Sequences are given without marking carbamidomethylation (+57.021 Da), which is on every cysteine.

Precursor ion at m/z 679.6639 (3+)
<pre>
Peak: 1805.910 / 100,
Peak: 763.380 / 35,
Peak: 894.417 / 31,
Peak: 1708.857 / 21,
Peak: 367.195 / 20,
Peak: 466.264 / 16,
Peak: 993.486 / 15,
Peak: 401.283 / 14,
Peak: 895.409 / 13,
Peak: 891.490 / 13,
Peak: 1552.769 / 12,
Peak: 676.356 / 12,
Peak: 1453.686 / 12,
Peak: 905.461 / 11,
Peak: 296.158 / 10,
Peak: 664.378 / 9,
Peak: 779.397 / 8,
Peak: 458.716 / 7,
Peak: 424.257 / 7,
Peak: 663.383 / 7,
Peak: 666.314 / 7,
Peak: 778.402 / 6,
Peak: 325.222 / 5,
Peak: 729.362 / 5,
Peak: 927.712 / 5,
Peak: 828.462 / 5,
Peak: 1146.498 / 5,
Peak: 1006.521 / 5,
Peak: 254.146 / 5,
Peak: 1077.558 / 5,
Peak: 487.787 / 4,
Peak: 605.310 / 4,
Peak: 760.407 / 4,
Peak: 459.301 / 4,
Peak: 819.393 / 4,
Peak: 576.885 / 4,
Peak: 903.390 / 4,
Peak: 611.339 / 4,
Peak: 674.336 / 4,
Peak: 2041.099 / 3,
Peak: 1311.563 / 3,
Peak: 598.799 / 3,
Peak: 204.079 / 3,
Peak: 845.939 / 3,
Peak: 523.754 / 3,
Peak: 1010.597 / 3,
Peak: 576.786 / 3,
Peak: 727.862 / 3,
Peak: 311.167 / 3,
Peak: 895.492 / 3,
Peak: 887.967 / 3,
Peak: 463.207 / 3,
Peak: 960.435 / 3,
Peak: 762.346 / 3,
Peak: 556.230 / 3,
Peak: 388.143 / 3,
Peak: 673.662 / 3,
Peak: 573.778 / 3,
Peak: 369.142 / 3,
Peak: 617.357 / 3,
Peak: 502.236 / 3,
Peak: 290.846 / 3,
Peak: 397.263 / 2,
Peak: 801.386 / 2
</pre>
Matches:
#1 CAPGVVGPAEADIDFDIIR, carrying a sodium ion in place of a proton (+21.982 Da) at an undetermined site | very likely
Protein's organism: Homo sapiens
Peak assignments:
| m/z | ion |
|---|---|
| 1805.910 | y17 |
| 1708.857 | y16 |
| 401.283 | y3 |
| 891.490 | y7 |
| 1552.769 | y14 |
| 1453.686 | y13 |
| 663.383 | y5 |
| 778.402 | y6 |
| 1146.498 | b12 |
| 1006.521 | y8 |
| 1077.558 | y9 |
| 760.407 | y6-18 |
| 204.079 | a2 |
| 845.939 | y16-18^2 |
| 960.435 | b10 |
| 673.662 | prec-18^3 |

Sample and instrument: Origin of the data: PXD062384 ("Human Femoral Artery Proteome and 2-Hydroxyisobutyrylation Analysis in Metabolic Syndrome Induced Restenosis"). The sample is from Homo sapiens. Peptides were produced with trypsin as the protease. Instrument = timsTOF Pro. These are deconvoluted peaks, so an ion of higher charge, the precursor included, can appear at its 1+ m/z.